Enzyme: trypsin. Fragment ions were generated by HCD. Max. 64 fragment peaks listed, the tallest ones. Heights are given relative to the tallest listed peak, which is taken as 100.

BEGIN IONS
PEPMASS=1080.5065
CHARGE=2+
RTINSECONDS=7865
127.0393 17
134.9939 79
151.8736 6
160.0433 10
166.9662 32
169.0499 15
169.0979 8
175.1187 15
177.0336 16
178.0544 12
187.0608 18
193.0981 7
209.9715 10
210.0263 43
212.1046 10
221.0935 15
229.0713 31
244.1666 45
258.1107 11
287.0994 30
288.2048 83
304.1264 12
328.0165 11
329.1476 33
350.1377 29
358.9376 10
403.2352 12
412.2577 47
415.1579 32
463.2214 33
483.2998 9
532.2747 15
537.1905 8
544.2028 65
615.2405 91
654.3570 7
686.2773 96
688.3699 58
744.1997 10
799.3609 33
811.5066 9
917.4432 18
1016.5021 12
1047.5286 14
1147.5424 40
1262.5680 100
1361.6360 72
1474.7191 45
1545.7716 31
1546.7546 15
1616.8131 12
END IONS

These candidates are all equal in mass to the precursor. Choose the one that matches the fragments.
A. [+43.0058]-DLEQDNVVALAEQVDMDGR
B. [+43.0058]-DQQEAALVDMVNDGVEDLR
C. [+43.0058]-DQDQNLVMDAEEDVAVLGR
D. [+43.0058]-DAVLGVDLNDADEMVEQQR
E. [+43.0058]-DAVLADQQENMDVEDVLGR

B.

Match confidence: almost certain
Fragment ions: y11 = 1262.5680; b6 = 686.2773; b5 = 615.2405; y2 = 288.2048; y12 = 1361.6360; b4 = 544.2028; y6 = 688.3699; y13 = 1474.7191; y10 = 1147.5424; b7 = 799.3609; QEA internal = 329.1476; b3 = 415.1579; y14 = 1545.7716; b2 = 287.0994; y8 = 917.4432; y1 = 175.1187; y4 = 532.2747; y15 = 1616.8131; y9 = 1016.5021; y3 = 403.2352; QE internal = 258.1107